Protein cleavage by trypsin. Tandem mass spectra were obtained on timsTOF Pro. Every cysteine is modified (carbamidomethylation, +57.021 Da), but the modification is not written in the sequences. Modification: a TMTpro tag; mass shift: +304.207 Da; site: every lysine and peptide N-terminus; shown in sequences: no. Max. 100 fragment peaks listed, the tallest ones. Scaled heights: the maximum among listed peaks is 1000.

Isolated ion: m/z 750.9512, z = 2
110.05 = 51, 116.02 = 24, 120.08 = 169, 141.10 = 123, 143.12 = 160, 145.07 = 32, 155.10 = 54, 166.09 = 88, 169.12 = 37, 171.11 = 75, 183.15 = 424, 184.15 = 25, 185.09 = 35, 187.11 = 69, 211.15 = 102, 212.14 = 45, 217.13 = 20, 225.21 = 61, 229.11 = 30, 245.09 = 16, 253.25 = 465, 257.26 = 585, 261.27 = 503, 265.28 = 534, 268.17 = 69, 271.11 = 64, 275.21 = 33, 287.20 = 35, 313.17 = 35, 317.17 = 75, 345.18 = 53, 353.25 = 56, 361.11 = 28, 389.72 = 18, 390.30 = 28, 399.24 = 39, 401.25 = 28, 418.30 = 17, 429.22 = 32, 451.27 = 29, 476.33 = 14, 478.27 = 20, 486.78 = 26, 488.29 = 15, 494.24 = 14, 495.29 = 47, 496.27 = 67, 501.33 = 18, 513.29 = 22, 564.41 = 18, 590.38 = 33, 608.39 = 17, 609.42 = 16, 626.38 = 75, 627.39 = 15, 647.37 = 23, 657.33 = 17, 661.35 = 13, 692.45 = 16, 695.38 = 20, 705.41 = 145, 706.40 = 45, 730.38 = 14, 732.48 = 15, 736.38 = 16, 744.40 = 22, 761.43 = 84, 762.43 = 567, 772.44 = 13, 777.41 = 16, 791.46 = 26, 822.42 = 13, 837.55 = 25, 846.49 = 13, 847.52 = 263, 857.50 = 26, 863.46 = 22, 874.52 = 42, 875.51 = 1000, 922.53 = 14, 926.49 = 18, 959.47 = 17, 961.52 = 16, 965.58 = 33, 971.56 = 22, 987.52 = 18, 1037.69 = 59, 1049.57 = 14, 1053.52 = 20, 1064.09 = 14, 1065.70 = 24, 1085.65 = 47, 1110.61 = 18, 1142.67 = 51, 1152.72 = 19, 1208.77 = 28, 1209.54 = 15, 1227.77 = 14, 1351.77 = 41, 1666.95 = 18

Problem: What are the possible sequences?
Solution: LTADGLPLGINL
Match confidence: 99%

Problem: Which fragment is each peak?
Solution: 875.51 = b6; 762.43 = b5; 847.52 = a6; 705.41 = b4; 626.38 = y6; 1142.67 = b9; 1085.65 = b8; 590.38 = b3; 390.30 = a1; 857.50 = b6-H2O; 501.33 = b2-H2O; 418.30 = b1

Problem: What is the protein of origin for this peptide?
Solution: Dihydroorotate dehydrogenase (quinone), mitochondrial (Dhodh, G3HAH3), residues 170 to 181.

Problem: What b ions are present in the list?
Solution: b1, b3, b4, b5, b6, b8 and b9.

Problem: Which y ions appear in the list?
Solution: y6.

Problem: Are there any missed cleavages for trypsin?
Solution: Missed cleavages: none.